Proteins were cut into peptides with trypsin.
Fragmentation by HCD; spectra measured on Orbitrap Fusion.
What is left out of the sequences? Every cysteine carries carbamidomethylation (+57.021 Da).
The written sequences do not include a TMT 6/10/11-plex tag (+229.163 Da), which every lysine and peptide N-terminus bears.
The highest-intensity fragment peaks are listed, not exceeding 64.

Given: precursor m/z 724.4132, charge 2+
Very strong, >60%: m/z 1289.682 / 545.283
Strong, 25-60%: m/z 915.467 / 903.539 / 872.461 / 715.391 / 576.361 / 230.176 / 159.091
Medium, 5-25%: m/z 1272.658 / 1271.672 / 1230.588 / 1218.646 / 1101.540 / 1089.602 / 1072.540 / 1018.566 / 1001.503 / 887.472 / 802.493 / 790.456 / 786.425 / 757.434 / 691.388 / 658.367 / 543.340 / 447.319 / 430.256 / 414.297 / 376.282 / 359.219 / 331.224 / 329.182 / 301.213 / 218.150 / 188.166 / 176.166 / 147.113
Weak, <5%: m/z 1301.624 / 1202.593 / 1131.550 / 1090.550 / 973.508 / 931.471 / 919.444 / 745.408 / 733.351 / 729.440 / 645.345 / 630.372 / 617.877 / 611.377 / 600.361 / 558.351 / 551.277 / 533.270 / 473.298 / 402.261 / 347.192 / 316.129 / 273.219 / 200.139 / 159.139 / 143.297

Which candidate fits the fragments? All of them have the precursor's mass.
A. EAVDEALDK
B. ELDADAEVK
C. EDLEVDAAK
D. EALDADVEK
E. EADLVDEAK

E - EADLVDEAK. b and y ions matched in the spectrum: 6 for A, 6 for B, 6 for C, 9 for D and 16 for E.

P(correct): 0.99
Fragment assignments:
331.22 a1
359.22 b1
376.28 y1
402.26 a2
430.26 b2
447.32 y2
545.28 b3
558.35 y3-H2O
576.36 y3
630.37 a4
658.37 b4
691.39 y4
729.44 a5
757.43 b5
790.46 y5
872.46 b6
903.54 y6
973.51 a7
1001.50 b7
1018.57 y7
1072.54 b8
1089.60 y8